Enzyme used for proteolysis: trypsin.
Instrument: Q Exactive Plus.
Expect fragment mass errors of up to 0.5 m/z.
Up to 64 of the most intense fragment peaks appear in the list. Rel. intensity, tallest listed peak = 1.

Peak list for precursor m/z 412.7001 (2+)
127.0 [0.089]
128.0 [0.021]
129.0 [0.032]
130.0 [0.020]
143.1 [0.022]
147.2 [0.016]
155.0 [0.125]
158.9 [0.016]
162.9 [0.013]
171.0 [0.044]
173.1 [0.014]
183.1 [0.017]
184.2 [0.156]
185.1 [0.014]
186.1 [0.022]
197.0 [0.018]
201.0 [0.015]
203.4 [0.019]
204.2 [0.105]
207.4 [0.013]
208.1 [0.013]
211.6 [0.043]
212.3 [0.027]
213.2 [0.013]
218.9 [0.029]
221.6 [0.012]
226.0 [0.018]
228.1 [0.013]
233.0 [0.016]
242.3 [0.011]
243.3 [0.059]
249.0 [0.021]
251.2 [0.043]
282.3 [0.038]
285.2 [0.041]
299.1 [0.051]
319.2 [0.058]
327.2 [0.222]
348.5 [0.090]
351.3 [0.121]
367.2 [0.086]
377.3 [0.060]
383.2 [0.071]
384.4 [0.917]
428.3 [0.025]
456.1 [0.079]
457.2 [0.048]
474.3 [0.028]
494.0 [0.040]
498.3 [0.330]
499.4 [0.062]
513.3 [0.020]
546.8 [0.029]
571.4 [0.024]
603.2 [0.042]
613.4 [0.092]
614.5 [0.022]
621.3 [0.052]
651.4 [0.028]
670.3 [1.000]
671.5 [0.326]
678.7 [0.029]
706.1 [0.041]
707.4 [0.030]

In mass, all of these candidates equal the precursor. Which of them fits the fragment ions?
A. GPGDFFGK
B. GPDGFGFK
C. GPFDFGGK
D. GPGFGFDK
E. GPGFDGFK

Option A. Matched ions (b and y): 13 for A, 9 for B, 7 for C, 7 for D and 9 for E.

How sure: 99%
Labelled peaks: y1 +K (147.2) | y2 +G (204.2) | y3 +F (351.3) | y4 +F (498.3) | y5 +D (613.4) | y6 +G (670.3) | y7(2+) +P (384.4) | b2 +GP (155.0) | b3 +G (212.3) | b4 +D (327.2) | b5 +F (474.3) | b6 +F (621.3) | b6-18 (603.2) | a2 (127.0) | a3 (184.2) | a4 (299.1) | y4 iso1 (499.4) | y5 iso1 (614.5) | y6 iso1 (671.5)